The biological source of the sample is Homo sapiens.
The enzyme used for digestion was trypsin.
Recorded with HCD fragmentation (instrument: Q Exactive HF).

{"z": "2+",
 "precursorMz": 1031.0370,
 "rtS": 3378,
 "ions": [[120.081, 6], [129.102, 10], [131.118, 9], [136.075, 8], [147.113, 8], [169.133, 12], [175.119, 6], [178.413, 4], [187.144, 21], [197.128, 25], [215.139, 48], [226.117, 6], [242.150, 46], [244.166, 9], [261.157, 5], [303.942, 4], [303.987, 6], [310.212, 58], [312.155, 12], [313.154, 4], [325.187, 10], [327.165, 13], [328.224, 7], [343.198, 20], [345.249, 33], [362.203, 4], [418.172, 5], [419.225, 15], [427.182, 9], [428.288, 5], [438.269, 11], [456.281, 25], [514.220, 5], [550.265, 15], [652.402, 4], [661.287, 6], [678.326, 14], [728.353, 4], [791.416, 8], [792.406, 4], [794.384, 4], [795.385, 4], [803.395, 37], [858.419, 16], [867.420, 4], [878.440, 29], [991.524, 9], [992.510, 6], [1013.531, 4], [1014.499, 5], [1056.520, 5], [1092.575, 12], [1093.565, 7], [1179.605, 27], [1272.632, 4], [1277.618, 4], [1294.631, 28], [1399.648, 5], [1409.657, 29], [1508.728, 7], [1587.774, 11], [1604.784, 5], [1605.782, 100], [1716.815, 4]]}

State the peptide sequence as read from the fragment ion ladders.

The precursor appears at m/z 1031.0370 with charge 2+; its neutral mass is 2060.059 Da.

y series, C-terminal residue first, counted from water plus a proton (19.018):
y1 147.113: +128.095 = K
y2 261.157: +114.044 = N
y3 362.203: +101.046 = T
y4 419.225: +57.022 = G
y5 550.265: +131.040 = M
y6 678.326: +128.061 = Q
y7 791.416: +113.090 = L/I
y8 878.440: +87.024 = S
y9 991.524: +113.084 = L/I
y10 1092.575: +101.051 = T
y11 1179.605: +87.030 = S
y12 1294.631: +115.026 = perhaps D
y13 1409.657: +115.026 = D
y14 1508.728: +99.071 = V
y15 1605.782: +97.054 = P
Between the last y ion and the whole peptide (MH+): 455.28 = a gap (residues unknown)

Start at 1.007 (a proton) and follow the b series from the N-terminus:
b2 215.139: +214.132 = a gap, perhaps L/I + T
b3 328.224: +113.085 = L/I
b4 456.281: +128.057 = Q
b6 652.402: +196.121 = a gap, perhaps P + V

So far the sequence reads <214.132>LQPVD<115.026>STLSLQMGTNK, with masses in place of the unread parts. L is written for L/I.

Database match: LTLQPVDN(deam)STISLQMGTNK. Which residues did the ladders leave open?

214.132 = LT (calculated 214.132)
115.026 = N(deam) (calculated 115.027)
Calculated mass 2060.046 Da; observed 2060.059 Da.

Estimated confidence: 99%
Fragment annotation: 129.102 [y1-H2O], 147.113 [y1], 187.144 [a2], 197.128 [b2-H2O], 215.139 [b2], 226.117 [int. QP], 242.150 [int. LQ], 261.157 [y2], 310.212 [b3-H2O], 312.155 [int. PVD], 325.187 [int. QPV], 328.224 [b3], 343.198 [int. TLQ], 362.203 [y3], 418.172 [int. QMGT], 419.225 [y4], 427.182 [int. PVDN(deam)], 428.288 [a4], 438.269 [b4-H2O], 456.281 [b4], 550.265 [y5], 652.402 [b6], 678.326 [y6], 791.416 [y7], 794.384 [y15-H2O++], 803.395 [y15++], 858.419 [y16-H2O++], 867.420 [y16++], 878.440 [y8], 991.524 [y9], 1092.575 [y10], 1179.605 [y11], 1294.631 [y12], 1409.657 [y13], 1508.728 [y14], 1587.774 [y15-H2O], 1605.782 [y15], 1716.815 [y16-NH3]